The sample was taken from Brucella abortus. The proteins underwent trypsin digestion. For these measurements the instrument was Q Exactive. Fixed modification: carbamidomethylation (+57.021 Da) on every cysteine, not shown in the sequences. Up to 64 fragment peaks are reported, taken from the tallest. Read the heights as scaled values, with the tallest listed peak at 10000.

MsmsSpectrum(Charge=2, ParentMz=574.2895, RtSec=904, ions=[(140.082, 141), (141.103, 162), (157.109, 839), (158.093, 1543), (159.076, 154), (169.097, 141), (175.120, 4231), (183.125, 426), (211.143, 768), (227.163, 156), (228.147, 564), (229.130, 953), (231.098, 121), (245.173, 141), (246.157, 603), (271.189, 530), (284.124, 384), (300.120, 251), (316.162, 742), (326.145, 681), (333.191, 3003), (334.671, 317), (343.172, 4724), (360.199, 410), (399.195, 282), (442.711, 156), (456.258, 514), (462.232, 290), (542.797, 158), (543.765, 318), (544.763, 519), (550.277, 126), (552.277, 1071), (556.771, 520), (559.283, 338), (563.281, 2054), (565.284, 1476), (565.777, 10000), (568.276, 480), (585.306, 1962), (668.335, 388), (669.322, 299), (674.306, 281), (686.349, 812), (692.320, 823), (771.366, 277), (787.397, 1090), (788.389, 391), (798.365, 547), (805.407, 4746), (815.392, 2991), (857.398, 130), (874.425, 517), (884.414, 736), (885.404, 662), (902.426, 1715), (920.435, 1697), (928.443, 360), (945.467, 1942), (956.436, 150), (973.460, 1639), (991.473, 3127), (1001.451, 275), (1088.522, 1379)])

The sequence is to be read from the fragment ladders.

The precursor ion (m/z 574.2895, charge 2+) has a neutral mass of 1146.564 Da.

Starting from water plus a proton (19.018), the y series reads from the C-terminus:
y1 175.120: +156.102 = R
y2 246.157: +71.037 = A
y3 333.191: +87.034 = S
y4 462.232: +129.041 = E
y5 563.281: +101.049 = T
y6 692.320: +129.039 = E
y7 805.407: +113.087 = L/I
y8 920.435: +115.028 = D
y9 991.473: +71.038 = A
Beyond the last y ion, up to the whole peptide (MH+): 156.10 = R

b series, reading in from the N-terminus, initial value a proton (1.007):
b2 228.147: +227.140 = possibly A + R, or L/I + N, or Q + V (order not shown)
b3 343.172: +115.025 = D
b4 456.258: +113.086 = L/I
b5 585.306: +129.048 = E
b6 686.349: +101.043 = T
b7 815.392: +129.043 = E
b8 902.426: +87.034 = S
b9 973.460: +71.034 = A
From the last b ion to the whole peptide (MH+ - H2O): 156.10 = R

The peptide matched here is RADLETESAR; its mass is calculated as 1146.563 Da. The mass differences alone cannot distinguish L from I.

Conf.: very strong
Labelled peaks:
175.120: y1
246.157: y2
333.191: y3
462.232: y4
563.281: y5
692.320: y6
805.407: y7
920.435: y8
991.473: y9
228.147: b2
343.172: b3
456.258: b4
585.306: b5
686.349: b6
815.392: b7
902.426: b8
973.460: b9
157.109: y1-H2O
158.093: y1-NH3
229.130: y2-NH3
316.162: y3-NH3
674.306: y6-H2O
787.397: y7-H2O
326.145: b3-NH3
568.276: b5-NH3
668.335: b6-H2O
669.322: b6-NH3
334.671: b6-H2O++
798.365: b7-NH3
399.195: b7-H2O++
884.414: b8-H2O
885.404: b8-NH3
442.711: b8-H2O++
956.436: b9-NH3
874.425: a8
945.467: a9
565.284: prec-H2O++
565.777: prec-NH3++
159.076: internal SA
231.098: internal ET